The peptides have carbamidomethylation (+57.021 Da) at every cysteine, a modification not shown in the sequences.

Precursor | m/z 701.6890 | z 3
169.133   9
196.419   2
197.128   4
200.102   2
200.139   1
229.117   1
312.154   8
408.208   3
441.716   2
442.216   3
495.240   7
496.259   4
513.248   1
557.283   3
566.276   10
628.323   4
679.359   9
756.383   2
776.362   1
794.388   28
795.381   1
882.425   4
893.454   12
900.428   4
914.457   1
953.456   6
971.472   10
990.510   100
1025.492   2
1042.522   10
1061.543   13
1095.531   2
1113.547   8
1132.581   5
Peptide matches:
1. AKVEEAQGSAAAPVDLASSSSK	very strong
Modified residues: none; Chemical formula: C87H147N25O35; Monoisotopic mass: 2102.0491 Da; Precursor mass error: -1.9 ppm; Matched intensity: 97%; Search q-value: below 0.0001; Protein match: Ubiquitin-protein ligase E3A N-terminal zinc-binding domain-containing protein (SMACR_03295, A0A8S9A3Y0); Residues the ladder does not order: A1-K2, V3-E5, G8-S9, S19-K22
Interpreted peaks:
* 408.208 = y_4
* 495.240 = y_5
* 566.276 = y_6
* 679.359 = y_7
* 794.388 = y_8
* 893.454 = y_9
* 990.510 = y_10
* 1061.543 = y_11
* 1132.581 = y_12
* 200.139 = b_2
* 557.283 = b_5
* 628.323 = b_6
* 756.383 = b_7
* 900.428 = b_9
* 971.472 = b_10
* 1042.522 = b_11
* 1113.547 = b_12
* 882.425 = b_9-H2O
* 441.716 = b_9-H2O++
* 442.216 = b_9-NH3++
* 953.456 = b_10-H2O
* 1025.492 = b_11-NH3
* 513.248 = b_11-NH3++
* 1095.531 = b_12-H2O
* 169.133 = PV-CO internal
* 197.128 = PV internal
* 200.102 = AQ internal
* 229.117 = VE internal
* 312.154 = PVD internal

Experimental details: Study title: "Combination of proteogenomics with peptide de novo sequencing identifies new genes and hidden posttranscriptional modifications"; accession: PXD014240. Taxonomy: Sordaria macrospora. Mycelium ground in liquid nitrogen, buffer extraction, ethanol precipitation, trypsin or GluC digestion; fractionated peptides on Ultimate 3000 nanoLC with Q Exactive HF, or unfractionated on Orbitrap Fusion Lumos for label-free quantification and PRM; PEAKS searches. Recorded for this sample: strain: R19027 (wild type); genotype: wild type; genome: PRJNA391581; material: mycelium; time: 7 days; medium: BMM liquid medium; method: trypsin digestion, pH 8. The digestion used trypsin.